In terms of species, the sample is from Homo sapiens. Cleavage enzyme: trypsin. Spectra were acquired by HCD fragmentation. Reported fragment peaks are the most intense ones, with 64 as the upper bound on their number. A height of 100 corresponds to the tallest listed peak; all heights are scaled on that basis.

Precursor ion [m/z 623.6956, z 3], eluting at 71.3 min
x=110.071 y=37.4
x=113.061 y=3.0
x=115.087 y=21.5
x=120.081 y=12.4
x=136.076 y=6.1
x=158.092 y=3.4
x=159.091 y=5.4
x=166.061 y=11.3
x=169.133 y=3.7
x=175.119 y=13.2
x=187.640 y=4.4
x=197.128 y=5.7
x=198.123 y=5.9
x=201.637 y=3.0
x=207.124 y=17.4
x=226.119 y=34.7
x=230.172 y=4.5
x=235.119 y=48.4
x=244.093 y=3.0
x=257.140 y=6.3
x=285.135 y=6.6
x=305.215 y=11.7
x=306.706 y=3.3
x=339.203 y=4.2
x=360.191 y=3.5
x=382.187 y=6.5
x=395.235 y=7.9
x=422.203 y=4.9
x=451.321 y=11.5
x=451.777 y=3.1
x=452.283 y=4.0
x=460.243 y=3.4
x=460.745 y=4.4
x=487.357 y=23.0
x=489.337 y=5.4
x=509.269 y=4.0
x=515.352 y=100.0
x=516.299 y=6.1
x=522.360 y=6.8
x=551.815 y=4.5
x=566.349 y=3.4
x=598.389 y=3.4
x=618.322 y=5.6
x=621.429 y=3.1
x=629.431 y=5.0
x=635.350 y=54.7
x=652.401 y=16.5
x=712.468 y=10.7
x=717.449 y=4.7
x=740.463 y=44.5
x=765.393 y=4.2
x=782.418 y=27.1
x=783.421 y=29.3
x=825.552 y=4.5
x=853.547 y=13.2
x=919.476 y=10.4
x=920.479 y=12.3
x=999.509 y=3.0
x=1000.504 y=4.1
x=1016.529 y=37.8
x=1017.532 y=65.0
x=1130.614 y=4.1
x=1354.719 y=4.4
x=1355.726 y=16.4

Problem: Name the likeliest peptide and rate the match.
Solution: [TMTpro]-PIPQIPHFPVYTR, 0.99

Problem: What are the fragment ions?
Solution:
imm. H 110.071
imm. F 120.081
imm. Y 136.076
y1-NH3 158.092
PV-CO internal 169.133
y1 175.119
PV internal 197.128
PQ-CO internal 198.123
PH-CO internal 207.124
PQ internal 226.119
PH internal 235.119
HF-CO internal 257.140
HF internal 285.135
intact tag 305.215
IPQ internal 339.203
PVY internal 360.191
PHF internal 382.187
y3-NH3 422.203
IPQI internal 452.283
y7++ 460.243
a2 487.357
b2 515.352
y5-NH3 618.322
y5 635.350
a4 712.468
b4 740.463
y6-NH3 765.393
y6 782.418
a5 825.552
b5 853.547
y7 919.476
y8-NH3 999.509
y8 1016.529
y11 1354.719

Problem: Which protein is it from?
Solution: Endoribonuclease Dicer (DICER1, Q9UPY3), residues 809 to 821.

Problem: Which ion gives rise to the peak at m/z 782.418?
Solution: That peak, m/z 782.418, is y6: the last 6 residues (FPVYTR), charge 1+.